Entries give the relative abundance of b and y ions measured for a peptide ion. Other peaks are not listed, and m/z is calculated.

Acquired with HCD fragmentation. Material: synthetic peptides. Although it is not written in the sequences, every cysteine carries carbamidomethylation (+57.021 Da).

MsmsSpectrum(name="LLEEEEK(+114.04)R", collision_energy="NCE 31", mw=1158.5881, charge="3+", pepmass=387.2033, masses=[175.1190, 227.1754, 356.2180, 417.2568, 546.2994, 675.3420, 804.3846, 933.4272], heights=[630, 400, 40, 530, 480, 870, 1000, 420], ion=["y1", "b2", "b3", "y2", "y3", "y4", "y5", "y6"])

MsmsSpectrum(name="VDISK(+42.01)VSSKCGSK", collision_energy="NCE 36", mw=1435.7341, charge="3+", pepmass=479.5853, masses=[147.1128, 215.1026, 234.1448, 291.1663, 451.1969, 511.7686, 555.2846, 579.2919, 611.8267, 666.3239, 669.3401, 753.3560, 852.4244, 1022.5299, 1109.5619], heights=[220, 210, 110, 30, 340, 200, 490, 100, 100, 190, 160, 1000, 770, 150, 290], ion=["y1", "b2", "y2", "y3", "y4", "y9^2+", "y10^2+", "y5", "y11^2+", "y6", "y12^2+", "y7", "y8", "y9", "y10"])

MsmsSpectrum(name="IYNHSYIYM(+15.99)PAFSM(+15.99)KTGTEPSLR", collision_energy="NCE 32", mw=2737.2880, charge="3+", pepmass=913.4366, masses=[175.1190, 277.1547, 391.1976, 472.2878, 494.7747, 528.2565, 611.8085, 615.2885, 685.3159, 759.3995, 769.3876, 778.3519, 860.4472, 891.4359, 924.4370, 988.5422, 1054.4993, 1062.5106, 1201.5347, 1222.6096, 1369.6780, 1537.7679], heights=[200, 150, 150, 550, 100, 150, 150, 150, 250, 450, 350, 300, 1000, 600, 150, 300, 350, 100, 250, 200, 200, 150], ion=["y1", "b2", "b3", "y4", "y9^2+", "b4", "y11^2+", "b5", "b11^2+", "y7", "y14^2+", "b6", "y8", "b7", "y16^2+", "y9", "b8", "y18^2+", "b9", "y11", "y12", "y14"])